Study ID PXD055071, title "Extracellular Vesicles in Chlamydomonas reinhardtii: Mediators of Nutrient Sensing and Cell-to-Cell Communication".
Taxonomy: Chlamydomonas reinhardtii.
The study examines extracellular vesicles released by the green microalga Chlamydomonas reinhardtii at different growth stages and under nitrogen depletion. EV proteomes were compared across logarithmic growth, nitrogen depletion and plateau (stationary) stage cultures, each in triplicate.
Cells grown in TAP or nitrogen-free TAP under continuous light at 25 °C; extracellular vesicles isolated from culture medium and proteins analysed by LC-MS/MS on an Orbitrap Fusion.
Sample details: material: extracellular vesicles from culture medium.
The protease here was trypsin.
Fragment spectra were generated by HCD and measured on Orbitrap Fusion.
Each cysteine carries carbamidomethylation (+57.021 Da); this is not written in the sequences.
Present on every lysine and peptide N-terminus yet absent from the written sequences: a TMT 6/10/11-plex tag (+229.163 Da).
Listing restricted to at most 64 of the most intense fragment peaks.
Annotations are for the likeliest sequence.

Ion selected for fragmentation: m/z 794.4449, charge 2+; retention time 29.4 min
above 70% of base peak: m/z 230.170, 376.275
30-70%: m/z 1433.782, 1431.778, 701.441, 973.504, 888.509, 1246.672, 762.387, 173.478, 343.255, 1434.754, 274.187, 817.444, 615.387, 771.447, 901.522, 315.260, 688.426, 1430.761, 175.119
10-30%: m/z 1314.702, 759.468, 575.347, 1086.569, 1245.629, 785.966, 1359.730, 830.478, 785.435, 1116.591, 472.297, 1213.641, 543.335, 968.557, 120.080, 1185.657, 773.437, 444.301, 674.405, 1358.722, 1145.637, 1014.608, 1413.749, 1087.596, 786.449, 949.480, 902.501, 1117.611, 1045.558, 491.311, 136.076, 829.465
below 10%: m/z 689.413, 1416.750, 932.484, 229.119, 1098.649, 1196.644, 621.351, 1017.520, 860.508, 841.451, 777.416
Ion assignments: 175.12: y1; 230.17: intact tag; 274.19: y2; 315.26: a1; 343.26: b1; 444.30: a2; 472.30: b2; 543.34: b3; 615.39: y5; 771.45: b5; 785.44: precursor-H2O++; 817.44: y7; 973.50: b7; 1045.56: y9; 1116.59: y10; 1185.66: b9; 1245.63: y11; 1314.70: b10
What it could be:
#1 LEALDSDLVEVR: 99%
Modified residues: only the fixed ones | Precursor mass error: +2.1 ppm | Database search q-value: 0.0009 | Taxon: Chlamydomonas reinhardtii | Precursor neutral mass: 1586.875 Da | Order taken from the database: L4-D5, S6-D7, L8-V9